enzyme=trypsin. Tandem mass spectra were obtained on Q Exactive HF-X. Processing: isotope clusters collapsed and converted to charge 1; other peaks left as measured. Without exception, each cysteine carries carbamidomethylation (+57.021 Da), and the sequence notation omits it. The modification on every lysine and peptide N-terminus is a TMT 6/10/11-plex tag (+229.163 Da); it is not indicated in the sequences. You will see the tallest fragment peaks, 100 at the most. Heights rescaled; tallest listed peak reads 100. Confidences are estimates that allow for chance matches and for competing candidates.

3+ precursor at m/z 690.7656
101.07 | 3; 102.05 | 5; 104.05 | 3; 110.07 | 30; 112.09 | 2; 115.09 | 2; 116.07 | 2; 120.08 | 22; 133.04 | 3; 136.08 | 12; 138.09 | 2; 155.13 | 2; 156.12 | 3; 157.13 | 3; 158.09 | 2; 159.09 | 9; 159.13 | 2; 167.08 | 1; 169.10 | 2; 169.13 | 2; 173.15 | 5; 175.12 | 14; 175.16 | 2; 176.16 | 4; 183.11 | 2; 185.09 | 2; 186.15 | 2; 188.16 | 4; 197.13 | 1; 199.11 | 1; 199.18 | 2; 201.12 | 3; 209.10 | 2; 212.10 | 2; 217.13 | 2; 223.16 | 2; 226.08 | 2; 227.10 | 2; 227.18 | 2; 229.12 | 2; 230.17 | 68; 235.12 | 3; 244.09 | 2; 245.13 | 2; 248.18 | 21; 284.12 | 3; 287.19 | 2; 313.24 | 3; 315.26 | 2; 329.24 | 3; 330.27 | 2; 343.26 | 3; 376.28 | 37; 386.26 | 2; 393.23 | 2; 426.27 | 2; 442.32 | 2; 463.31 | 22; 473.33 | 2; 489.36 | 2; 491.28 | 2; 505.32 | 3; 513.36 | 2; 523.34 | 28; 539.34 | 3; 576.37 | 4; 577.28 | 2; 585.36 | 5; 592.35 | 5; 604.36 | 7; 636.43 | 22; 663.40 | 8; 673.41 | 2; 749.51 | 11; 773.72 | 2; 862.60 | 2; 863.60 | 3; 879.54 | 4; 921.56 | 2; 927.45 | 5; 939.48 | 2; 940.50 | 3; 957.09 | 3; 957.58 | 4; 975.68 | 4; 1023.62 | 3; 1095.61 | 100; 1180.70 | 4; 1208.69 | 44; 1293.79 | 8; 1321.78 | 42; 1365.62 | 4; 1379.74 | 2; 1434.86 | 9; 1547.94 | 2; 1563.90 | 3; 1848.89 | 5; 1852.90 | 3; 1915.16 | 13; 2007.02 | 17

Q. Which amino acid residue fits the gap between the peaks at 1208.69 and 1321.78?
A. The separation is 113.09, consistent with leucine or isoleucine (L/I) at residue mass 113.08.

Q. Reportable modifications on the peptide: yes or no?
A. No modifications to list.

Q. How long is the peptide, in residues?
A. A total of 11 residues.

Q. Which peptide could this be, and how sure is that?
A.
* YKETDLLILFK [high]

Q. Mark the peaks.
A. 102.05 E immonium, 120.08 F immonium, 136.08 Y immonium, 199.18 internal-LL-CO, 201.12 internal-DL-CO, 227.18 internal-LL, 229.12 internal-DL, 230.17 whole tag, 376.28 y1, 393.23 b1, 523.34 y2, 636.43 y3, 749.51 y4, 862.60 y5, 879.54 b3, 975.68 y6, 1095.61 b5, 1180.70 a6, 1208.69 b6, 1293.79 a7, 1321.78 b7, 1434.86 b8, 1547.94 b9

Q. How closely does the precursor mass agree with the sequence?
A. Theoretical m/z 690.7654; mass error +0.2 ppm.

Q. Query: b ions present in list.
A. b1, b3, b5, b6, b7, b8 and b9.

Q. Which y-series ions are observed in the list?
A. y1, y2, y3, y4, y5 and y6.

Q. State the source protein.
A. Lupus La protein (SSB, P05455), residues 175 to 185.